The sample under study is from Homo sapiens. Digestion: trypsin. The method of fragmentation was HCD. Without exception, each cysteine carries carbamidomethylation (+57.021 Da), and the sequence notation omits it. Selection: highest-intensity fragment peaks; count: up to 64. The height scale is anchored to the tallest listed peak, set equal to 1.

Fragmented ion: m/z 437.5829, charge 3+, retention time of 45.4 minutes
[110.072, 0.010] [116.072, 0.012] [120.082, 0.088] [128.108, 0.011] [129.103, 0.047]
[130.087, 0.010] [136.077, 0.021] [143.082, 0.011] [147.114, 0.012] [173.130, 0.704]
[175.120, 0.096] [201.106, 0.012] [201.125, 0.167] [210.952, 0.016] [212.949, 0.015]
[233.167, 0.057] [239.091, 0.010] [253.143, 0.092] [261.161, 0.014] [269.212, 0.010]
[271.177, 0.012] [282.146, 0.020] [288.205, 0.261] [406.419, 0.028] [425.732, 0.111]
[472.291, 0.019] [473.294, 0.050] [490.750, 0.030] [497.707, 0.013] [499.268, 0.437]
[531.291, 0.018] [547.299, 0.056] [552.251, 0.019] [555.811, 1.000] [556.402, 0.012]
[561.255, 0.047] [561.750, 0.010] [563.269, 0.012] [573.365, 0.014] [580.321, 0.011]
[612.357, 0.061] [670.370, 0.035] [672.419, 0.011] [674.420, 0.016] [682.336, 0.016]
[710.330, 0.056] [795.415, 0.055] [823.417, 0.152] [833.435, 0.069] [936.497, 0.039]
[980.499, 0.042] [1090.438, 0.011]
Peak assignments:
imm F	120.08
imm Y	136.08
a2	173.13
y1	175.12
b2	201.13
IF-28 internal	233.17
IF internal	261.16
y2-17	271.18
y2	288.21
y6(2+)	425.73
y7-17(2+)	490.75
y7(2+)	499.27
y4	531.29
y8-17(2+)	547.30
y8(2+)	555.81
y9(2+)	612.36
y5-17	670.37
y6-17	833.44
y7-17	980.50
Rank 1: SLIFYRNEIR - very high, 99%
Elemental formula: C60H95N17O16 | Cleavages seen: 7 of 9 | Source protein: Pleckstrin homology domain-containing family J member 1 (PLEKHJ1, Q9NW61) | Protein's organism: Homo sapiens | Residues the ladder does not order: Y5-R6, N7-E8